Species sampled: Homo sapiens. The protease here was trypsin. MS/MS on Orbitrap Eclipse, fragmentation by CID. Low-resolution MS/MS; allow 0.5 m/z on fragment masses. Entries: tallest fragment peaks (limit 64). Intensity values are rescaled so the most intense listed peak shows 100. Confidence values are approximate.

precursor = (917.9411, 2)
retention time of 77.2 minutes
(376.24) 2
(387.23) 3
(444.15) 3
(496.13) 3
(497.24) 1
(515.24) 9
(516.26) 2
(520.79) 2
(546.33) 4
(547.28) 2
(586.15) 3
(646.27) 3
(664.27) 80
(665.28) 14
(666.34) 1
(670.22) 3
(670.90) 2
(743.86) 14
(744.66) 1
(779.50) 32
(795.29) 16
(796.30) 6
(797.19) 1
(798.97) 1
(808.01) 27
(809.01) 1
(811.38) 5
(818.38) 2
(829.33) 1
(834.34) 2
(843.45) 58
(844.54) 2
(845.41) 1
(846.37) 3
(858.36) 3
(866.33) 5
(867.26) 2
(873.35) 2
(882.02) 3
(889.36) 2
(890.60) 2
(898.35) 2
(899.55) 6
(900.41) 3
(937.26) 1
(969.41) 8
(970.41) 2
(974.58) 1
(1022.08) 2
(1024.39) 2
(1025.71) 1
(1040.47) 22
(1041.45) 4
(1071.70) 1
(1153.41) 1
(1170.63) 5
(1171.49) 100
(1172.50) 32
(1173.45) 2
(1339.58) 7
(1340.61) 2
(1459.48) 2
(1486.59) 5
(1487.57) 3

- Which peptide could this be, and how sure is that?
  (+304.21)-ASYGQSAAMPAFAGAM
Posterior probability: 99%

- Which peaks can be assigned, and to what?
  496.13 y(5), 664.27 y(7), 795.29 y(8), 866.33 y(9), 811.38 b(5), 898.35 b(6), 969.41 b(7), 1040.47 b(8), 1171.49 b(9), 1339.58 b(11), 1486.59 b(12), 646.27 y(7)-18, 497.24 y(5) 13C, 796.30 y(8) 13C, 867.26 y(9) 13C, 970.41 b(7) 13C, 1041.45 b(8) 13C, 1172.50 b(9) 13C, 1340.61 b(11) 13C, 1487.57 b(12) 13C

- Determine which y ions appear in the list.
  y5, y7, y8 and y9.

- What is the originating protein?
  Prenylcysteine oxidase 1-like (PCYOX1L, Q8NBM8), residues 215 to 230.

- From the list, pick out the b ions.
  b5, b6, b7, b8, b9, b11 and b12.